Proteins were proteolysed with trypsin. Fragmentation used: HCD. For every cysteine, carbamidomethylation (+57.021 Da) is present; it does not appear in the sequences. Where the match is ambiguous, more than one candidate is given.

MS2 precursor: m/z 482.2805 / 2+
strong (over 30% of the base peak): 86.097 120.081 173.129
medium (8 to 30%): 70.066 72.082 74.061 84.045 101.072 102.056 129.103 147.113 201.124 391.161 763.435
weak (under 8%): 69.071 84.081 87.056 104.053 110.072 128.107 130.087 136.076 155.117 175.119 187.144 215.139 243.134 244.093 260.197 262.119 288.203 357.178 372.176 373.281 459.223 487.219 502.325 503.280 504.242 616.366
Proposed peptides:
* TVFNELLK, 99%
Modifications: none
Chemical formula: C45H74N10O13
Monoisotopic mass: 962.5437 Da
Share of listed intensity explained: 85%
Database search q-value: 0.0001
Neutral mass: 962.546 Da
Order taken from the database: T1-V2
Fragment annotation:
* 147.113 = y1+
* 260.197 = y2+
* 373.281 = y3+
* 502.325 = y4+
* 616.366 = y5+
* 763.435 = y6+
* 201.124 = b2+
* 129.103 = y1-H2O+
* 130.087 = y1-NH3+
* 74.061 = a1+
* 173.129 = a2+
* 215.139 = EL-CO internal
* 243.134 = EL internal
* 244.093 = NE internal
* 262.119 = FN internal
* 357.178 = NEL internal
* 391.161 = FNE internal
* 504.242 = FNEL internal
* 72.082 = immonium V
* 84.045 = immonium E-H2O
* 84.081 = immonium K-NH3
* 86.097 = immonium L/I
* 87.056 = immonium N
* 102.056 = immonium E
* 120.081 = immonium F